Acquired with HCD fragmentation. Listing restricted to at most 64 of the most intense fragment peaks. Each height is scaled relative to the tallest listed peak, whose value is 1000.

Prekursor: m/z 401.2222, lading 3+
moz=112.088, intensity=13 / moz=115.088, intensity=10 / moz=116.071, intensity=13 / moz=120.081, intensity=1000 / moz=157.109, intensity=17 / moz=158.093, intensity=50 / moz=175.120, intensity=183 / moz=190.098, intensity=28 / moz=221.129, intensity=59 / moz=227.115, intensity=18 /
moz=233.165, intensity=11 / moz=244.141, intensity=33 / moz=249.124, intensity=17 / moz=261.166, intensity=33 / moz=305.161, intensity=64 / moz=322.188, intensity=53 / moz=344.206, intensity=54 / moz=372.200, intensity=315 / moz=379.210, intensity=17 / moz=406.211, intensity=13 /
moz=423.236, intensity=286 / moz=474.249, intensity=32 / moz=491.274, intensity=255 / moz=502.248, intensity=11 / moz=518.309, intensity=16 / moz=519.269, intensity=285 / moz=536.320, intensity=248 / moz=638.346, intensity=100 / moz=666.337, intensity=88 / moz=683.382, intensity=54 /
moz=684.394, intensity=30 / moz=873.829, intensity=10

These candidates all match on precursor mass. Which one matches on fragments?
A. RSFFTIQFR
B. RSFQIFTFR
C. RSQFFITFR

C, that is, RSQFFITFR.

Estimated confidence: 99%
Fragment ions: 175.12: y1; 322.19: y2; 423.24: y3; 536.32: y4; 244.14: b2; 372.20: b3; 519.27: b4; 666.34: b5; 157.11: y1-H2O; 158.09: y1-NH3; 305.16: y2-NH3; 406.21: y3-NH3; 518.31: y4-H2O; 227.12: b2-NH3; 502.25: b4-NH3; 344.21: a3; 491.27: a4; 638.35: a5; 221.13: int TF-CO; 249.12: int TF; 112.09: immonium R-NH3; 120.08: immonium F